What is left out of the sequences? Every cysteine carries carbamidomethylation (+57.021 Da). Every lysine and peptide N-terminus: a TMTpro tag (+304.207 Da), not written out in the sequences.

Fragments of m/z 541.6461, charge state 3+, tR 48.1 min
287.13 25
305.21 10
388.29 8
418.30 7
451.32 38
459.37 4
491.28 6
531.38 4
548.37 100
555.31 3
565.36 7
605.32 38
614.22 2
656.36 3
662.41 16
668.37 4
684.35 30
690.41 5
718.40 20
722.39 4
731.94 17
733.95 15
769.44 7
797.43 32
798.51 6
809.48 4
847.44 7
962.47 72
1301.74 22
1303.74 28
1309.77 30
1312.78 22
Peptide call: GENIEDIPK - 0.99
Matched intensity: 50%
Bond coverage: 7 of 8
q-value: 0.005
Protein's organism: Homo sapiens
Measured neutral mass: 1621.916 Da
Order not shown by the fragments: G1-E2
Annotated peaks:
305.21 → intact tag
451.32 → y_1
491.28 → b_2
548.37 → y_2
605.32 → b_3
690.41 → a_4
718.40 → b_4
847.44 → b_5
962.47 → b_6

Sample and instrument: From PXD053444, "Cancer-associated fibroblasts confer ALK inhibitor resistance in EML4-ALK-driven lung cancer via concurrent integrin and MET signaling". Species sampled: Homo sapiens. Experimental condition: run type: fraction series; extract: whole proteome (no phospho-enrichment); tmt channels: vehicle (DMSO) or ALK inhibitor (AL1), monoculture or coculture with fibroblasts, 4 replicates each; fraction: 07. Protein cleavage by trypsin. Mass spectrometer used: Q Exactive.